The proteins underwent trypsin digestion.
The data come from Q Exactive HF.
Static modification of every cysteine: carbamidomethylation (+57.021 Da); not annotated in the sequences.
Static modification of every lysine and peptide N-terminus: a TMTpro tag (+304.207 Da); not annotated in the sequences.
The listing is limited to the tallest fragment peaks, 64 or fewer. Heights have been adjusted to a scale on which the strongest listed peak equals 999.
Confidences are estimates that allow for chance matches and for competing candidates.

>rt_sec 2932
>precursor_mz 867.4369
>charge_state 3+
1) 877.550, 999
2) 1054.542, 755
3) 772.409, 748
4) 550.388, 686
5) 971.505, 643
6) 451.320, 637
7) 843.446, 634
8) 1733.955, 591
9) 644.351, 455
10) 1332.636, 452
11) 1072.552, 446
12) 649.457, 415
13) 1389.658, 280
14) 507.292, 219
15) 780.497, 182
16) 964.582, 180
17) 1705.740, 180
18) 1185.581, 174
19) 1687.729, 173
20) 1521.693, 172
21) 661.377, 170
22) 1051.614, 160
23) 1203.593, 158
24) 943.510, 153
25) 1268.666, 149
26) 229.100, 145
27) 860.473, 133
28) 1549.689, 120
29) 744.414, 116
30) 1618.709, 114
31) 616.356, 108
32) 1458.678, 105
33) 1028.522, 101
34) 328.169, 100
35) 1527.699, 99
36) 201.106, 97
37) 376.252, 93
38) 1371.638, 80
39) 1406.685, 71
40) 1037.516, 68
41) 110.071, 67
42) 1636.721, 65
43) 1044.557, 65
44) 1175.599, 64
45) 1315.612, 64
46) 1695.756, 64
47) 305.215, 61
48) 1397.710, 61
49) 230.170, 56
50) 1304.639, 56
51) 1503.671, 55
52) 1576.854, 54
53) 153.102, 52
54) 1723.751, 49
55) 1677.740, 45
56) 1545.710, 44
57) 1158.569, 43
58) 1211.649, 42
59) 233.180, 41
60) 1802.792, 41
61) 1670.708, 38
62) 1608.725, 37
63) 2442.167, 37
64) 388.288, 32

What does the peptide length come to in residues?
Number of residues: 18.

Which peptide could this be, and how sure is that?
AMHQAQTMEGCSSPMVVK
Chance of being right: 0.99

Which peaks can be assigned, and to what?
451.320 = y1 | 550.388 = y2 | 649.457 = y3 | 780.497 = y4 | 877.550 = y5 | 964.582 = y6 | 1051.614 = y7 | 1211.649 = y8 | 1268.666 = y9 | 1397.710 = y10 | 376.252 = b1 | 507.292 = b2 | 644.351 = b3 | 772.409 = b4 | 843.446 = b5 | 971.505 = b6 | 1072.552 = b7 | 1203.593 = b8 | 1332.636 = b9 | 1389.658 = b10 | 1549.689 = b11 | 1636.721 = b12 | 1723.751 = b13 | 1054.542 = b7-H2O | 1185.581 = b8-H2O | 1315.612 = b9-NH3 | 1371.638 = b10-H2O | 1618.709 = b12-H2O | 1705.740 = b13-H2O | 1802.792 = b14-H2O | 616.356 = a3 | 744.414 = a4 | 943.510 = a6 | 1044.557 = a7 | 1175.599 = a8 | 1304.639 = a9 | 1521.693 = a11 | 1608.725 = a12 | 1695.756 = a13 | 201.106 = int. PM-CO | 229.100 = int. PM | 328.169 = int. PMV | 110.071 = immonium H | 305.215 = whole tag

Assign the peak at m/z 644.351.
The peak at m/z 644.351 is assigned to b3, which represents the first 3 residues (AMH), charge 1+.

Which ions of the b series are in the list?
b1, b2, b3, b4, b5, b6, b7, b8, b9, b10, b11, b12 and b13.

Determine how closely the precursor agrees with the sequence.
Calculation gives m/z 867.4365, hence an error of +0.5 ppm.